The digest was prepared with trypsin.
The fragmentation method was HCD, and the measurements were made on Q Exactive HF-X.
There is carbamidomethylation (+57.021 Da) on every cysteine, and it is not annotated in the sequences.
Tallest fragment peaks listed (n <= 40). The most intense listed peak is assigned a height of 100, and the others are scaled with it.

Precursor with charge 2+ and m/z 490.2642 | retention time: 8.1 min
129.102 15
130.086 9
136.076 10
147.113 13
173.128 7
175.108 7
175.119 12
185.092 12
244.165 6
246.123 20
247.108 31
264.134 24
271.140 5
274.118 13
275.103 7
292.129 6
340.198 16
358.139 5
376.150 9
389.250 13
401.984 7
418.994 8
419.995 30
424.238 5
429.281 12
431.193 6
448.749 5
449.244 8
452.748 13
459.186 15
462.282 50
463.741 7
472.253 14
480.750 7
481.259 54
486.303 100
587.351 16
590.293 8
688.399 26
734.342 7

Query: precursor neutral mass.
Computed: 978.514 Da. Method: (m/z − 1.00728) × 2.

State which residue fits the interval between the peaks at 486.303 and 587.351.
For a gap of 101.048, the match is threonine (T), with residue mass 101.048.

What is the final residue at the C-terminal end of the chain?
It is lysine (K).

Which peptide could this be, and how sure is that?
QYTTPK(+114.04)K
Posterior probability: 99%
Lower-ranked matches: none

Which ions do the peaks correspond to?
y1-18 at 129.102 | y1-17 at 130.086 | Imm-Y at 136.076 | y1 at 147.113 | a2 at 264.134 | b2-18 at 274.118 | b2-17 at 275.103 | b2 at 292.129 | internal PK(+114.04) at 340.198 | b3-17 at 376.150 | y2 at 389.250 | prec-18^2 at 481.259 | y3 at 486.303 | y4 at 587.351 | y5 at 688.399

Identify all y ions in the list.
y1, y2, y3, y4 and y5.